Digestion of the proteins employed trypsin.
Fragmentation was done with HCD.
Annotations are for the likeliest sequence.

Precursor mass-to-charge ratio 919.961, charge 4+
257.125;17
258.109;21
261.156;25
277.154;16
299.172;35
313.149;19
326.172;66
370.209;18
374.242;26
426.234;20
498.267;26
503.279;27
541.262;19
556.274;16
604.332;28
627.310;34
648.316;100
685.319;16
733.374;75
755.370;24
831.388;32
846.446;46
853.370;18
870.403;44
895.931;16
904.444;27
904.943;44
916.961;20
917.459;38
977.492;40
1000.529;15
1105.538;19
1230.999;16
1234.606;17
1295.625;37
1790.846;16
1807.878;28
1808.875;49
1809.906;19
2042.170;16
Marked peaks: {"261.156": "y2", "374.242": "y3", "503.279": "y4", "604.332": "y5", "733.374": "y6", "977.492": "y8", "1234.606": "y10", "1807.878": "y15", "904.444": "y15++", "370.209": "b3", "498.267": "b4", "627.310": "b5", "755.370": "b6", "870.403": "b7", "1295.625": "b11", "1790.846": "y15-NH3", "895.931": "y15-NH3++", "853.370": "b7-NH3", "257.125": "internal-QQ", "258.109": "internal-QE", "277.154": "internal-LY", "299.172": "internal-IAN", "313.149": "internal-PTN", "326.172": "internal-PLD", "426.234": "internal-PTNL", "904.943": "y15++ 13C", "1808.875": "y15 13C"}
Interpretation: LQQQEQDPTNLYIANLPLDFTEQMLETELNK
Certainty: secure, 99%
Next best: none close
Modifications: none
Chemical formula: C161H254N40O56S
Explained intensity: 69%
Order not fixed by the main ion series: L1-Q3, P8-L11, Y12-L16, P17-T21, E22-Q23, M24-L25, N30-K31